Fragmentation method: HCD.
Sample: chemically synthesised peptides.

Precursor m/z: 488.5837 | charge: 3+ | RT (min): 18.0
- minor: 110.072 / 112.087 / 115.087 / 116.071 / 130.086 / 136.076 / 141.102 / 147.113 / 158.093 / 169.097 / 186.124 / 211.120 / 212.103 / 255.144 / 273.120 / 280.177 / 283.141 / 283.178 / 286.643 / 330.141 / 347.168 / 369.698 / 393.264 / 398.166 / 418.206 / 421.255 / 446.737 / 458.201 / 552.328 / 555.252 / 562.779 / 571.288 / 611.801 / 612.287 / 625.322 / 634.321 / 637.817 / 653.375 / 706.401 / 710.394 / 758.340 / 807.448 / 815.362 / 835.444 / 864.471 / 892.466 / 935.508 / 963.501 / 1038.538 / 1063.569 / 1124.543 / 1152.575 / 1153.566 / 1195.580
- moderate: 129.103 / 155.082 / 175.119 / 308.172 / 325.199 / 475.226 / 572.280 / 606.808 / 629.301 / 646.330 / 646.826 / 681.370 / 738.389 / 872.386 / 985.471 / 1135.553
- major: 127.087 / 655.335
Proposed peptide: GPPARLGGEGPGAGDR
Confidence: almost certain
Modified residues: none; Calculated monoisotopic mass: 1462.7277 Da; Mass error: +1.1 ppm; Explained intensity: 81%; Backbone bonds with an ion: 13 of 15; Order not shown by the fragments: G1-P2, G14-D15
Peak identities: y14++ at 655.335, a2 at 127.087, y1 at 175.119, y5 at 475.226, b2 at 155.082, y7 at 629.301, y14-NH3++ at 646.826, y10 at 872.386, y13++ at 606.808, y14-H2O++ at 646.330, y11 at 985.471, y6 at 572.280, int(PAR) at 325.199, b10 at 892.466, y6++ at 286.643, y3 at 347.168, y4 at 418.206, y12++ at 571.288, int(PA-CO) at 141.102, y1-NH3 at 158.093, a10 at 864.471, int(PA) at 169.097, b9 at 835.444, y9 at 815.362, y3-NH3 at 330.141, a9 at 807.448, Imm-R-NH3 at 112.087, y13-NH3 at 1195.580, y2-NH3 at 273.120, int(PARLGG) at 552.328, y12-NH3 at 1124.543, b10++ at 446.737, y12-NH3++ at 562.779, int(PGAGD) at 398.166, y6-NH3 at 555.252, int(GPGA) at 283.141, int(GPG) at 212.103, y8 at 758.340, y5-NH3 at 458.201, b8 at 706.401